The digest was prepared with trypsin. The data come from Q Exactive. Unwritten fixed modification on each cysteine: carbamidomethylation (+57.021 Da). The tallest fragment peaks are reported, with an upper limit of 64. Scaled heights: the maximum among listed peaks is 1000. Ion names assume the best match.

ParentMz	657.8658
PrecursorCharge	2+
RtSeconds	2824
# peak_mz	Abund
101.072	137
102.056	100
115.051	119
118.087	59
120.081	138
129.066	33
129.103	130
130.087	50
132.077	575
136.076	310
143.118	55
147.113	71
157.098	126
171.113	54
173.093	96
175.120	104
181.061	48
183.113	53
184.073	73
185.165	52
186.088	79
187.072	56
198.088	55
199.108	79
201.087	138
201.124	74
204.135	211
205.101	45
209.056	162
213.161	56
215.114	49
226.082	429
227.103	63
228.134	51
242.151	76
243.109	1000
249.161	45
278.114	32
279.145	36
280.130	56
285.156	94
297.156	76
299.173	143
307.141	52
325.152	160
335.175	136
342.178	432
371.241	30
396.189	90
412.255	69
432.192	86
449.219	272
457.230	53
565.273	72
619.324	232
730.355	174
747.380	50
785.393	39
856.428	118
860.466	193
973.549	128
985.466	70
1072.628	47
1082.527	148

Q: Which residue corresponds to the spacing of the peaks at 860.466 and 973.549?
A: The residue matching the gap of 113.083 is leucine or isoleucine (L/I), residue mass 113.084.

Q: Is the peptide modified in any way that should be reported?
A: No.

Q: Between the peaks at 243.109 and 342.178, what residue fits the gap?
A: It works out to 99.069, which fits valine (V) (residue mass 99.068).

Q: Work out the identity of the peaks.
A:
147.113 → y1+ +K
204.135 → y2+ +G
335.175 → y3+ +M
449.219 → y4+ +N
619.324 → y6+ +GI
747.380 → y7+ +Q
860.466 → y8+ +I
973.549 → y9+ +I
1072.628 → y10+ +V
243.109 → b2+ +NQ
342.178 → b3+ +V
129.103 → y1-H2O+
130.087 → y1-NH3+
432.192 → y4-NH3+
730.355 → y7-NH3+
226.082 → b2-NH3+
325.152 → b3-NH3+
215.114 → a2+
143.118 → int GI-CO
171.113 → int GI
185.165 → int VI-CO
186.088 → int QG
213.161 → int VI
228.134 → int QV
242.151 → int IQ
285.156 → int GIN
299.173 → int IQG
412.255 → int IIQG
101.072 → immonium Q

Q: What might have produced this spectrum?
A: NQVIIQGINMGK
Assignment confidence: 99%

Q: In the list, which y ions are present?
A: y1, y2, y3, y4, y6, y7, y8, y9 and y10.